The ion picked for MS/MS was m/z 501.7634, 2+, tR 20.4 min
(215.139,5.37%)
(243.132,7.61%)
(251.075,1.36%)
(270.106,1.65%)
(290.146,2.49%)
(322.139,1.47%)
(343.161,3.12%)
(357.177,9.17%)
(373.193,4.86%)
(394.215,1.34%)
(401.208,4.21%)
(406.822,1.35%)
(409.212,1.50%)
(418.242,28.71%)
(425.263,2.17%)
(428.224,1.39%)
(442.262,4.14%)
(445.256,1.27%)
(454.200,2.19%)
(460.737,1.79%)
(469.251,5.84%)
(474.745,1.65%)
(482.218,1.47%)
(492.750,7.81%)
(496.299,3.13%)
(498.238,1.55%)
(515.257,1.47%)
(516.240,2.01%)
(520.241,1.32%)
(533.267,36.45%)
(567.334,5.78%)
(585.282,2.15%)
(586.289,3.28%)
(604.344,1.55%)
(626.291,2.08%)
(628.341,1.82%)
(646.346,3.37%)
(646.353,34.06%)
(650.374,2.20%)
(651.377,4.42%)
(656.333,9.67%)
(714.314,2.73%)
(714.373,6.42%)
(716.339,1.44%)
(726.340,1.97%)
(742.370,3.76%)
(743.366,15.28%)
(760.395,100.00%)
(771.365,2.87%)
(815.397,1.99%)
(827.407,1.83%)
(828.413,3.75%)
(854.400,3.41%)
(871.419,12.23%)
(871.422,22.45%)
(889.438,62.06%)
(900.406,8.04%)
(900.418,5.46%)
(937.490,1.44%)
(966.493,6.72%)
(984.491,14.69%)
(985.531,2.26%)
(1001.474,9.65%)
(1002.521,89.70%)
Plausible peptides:
- LENLDKDR | 99%
Elemental formula: C41H71N13O16
Monoisotopic mass: 1001.5142 Da
Precursor mass error: -1.9 ppm
Backbone bonds with an ion: 7 of 7
From protein: Glutamine synthetase (glnA, A0A0H3C9D7)
Position in protein: 419-426
Species: Caulobacter vibrioides
Neutral mass: 1001.512 Da
Ion assignments: a2 = 215.14, b2 = 243.13, y2 = 290.15, int(NLD) = 343.16, b3 = 357.18, y3 = 418.24, y4-H2O = 515.26, y4-NH3 = 516.24, y4 = 533.27, b5 = 585.28, y5-H2O = 628.34, y5 = 646.35, y6-NH3 = 743.37, y6 = 760.40, b7 = 828.41, y7-H2O = 871.42, y7 = 889.44, prec = 1002.52

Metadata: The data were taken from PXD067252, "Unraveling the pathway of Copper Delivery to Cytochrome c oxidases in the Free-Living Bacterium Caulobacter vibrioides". The sample derives from Caulobacter vibrioides NA1000. Experimental condition: strain: NA1000; material: whole cells. enzyme=trypsin. The instrument used was timsTOF Pro.